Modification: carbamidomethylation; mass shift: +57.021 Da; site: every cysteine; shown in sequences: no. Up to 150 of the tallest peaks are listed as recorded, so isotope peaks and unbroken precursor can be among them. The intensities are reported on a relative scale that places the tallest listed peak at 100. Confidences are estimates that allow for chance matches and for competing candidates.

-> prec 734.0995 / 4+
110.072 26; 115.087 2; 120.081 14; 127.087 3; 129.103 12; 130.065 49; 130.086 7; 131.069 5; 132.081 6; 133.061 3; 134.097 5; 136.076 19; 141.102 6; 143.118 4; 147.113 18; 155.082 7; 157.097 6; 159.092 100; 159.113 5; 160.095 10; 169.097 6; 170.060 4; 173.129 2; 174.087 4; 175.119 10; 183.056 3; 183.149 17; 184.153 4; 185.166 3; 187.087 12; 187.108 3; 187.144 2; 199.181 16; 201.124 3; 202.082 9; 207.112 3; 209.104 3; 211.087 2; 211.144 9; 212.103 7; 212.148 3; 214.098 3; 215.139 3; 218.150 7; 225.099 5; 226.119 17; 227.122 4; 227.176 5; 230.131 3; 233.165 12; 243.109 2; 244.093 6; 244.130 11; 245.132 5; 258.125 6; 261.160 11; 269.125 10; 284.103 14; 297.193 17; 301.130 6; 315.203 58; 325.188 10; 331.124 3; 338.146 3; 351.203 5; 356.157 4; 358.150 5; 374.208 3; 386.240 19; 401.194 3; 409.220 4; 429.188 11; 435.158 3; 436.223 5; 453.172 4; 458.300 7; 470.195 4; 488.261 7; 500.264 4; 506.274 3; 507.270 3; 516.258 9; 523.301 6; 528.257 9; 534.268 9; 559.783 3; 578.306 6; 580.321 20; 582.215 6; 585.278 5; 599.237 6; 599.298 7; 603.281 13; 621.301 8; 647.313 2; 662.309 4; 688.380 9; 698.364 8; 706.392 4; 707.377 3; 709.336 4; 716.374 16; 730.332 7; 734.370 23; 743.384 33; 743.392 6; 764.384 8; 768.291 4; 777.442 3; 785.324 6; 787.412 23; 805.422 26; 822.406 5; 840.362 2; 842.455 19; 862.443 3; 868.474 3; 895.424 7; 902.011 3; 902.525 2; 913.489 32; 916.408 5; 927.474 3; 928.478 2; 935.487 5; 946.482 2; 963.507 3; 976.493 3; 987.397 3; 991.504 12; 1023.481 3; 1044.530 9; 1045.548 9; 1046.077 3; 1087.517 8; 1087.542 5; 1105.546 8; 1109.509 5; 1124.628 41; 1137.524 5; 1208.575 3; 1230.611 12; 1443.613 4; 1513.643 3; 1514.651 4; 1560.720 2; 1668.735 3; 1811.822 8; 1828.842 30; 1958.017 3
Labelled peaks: 110.072 immonium H, 127.087 int. GP-CO, 129.103 y1-H2O, 130.086 y1-NH3, 136.076 immonium Y, 141.102 int. AP-CO, 147.113 y1, 155.082 int. GP, 159.092 immonium W, 160.095 immonium W+i, 169.097 int. AP, 174.087 int. NS-CO, 183.149 int. PI-CO, 184.153 int. PI-CO+i, 201.124 y2-NH3, 202.082 int. NS, 209.104 int. HA, 211.144 int. PI, 212.103 int. NP, 212.148 int. PI+i, 218.150 y2, 225.099 int. HS, 230.131 int. AW-CO, 244.093 int. NE, 258.125 int. AW, 269.125 int. NPG, 297.193 y3-H2O, 301.130 int. WN, 315.203 y3, 331.124 int. SNE, 356.157 int. PGNS, 358.150 int. YGH, 386.240 y4, 409.220 int. HSIA, 429.188 int. YGHA, 506.274 y5-NH3, 516.258 b5-H2O, 523.301 y5, 534.268 b5, 580.321 y6, 621.301 b6, 716.374 b7-H2O, 743.384 y7, 787.412 b8-H2O, 805.422 b8, 842.455 y8, 913.489 y9, 963.507 a9, 991.504 b9, 1044.530 y10, 1087.542 b10-H2O, 1105.546 b10, 1230.611 y11, 1560.720 y14, 1811.822 y17-NH3, 1828.842 y17
First choice: EGPIHSIAWNPGNSNEWMAVYGHAPAK
Est. probability: 99%
Next best: none found
Modified residues: none | Chemical formula: C132H189N37O38S | Calculated mass: 2932.3715 Da | Precursor error: -0.9 ppm | Neutral mass: 2932.369 Da

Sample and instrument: Species listed for the study: Spodoptera frugiperda and Trichoplusia ni. Sample details: strain: Sf21; material: cells; extract: tryptic peptides, high pH reversed-phase prefractionated; method: MaxQuant Andromeda peak list, HCD FTMS. Proteolytic enzyme: trypsin. Note that fragments of known charge are reported as if singly charged.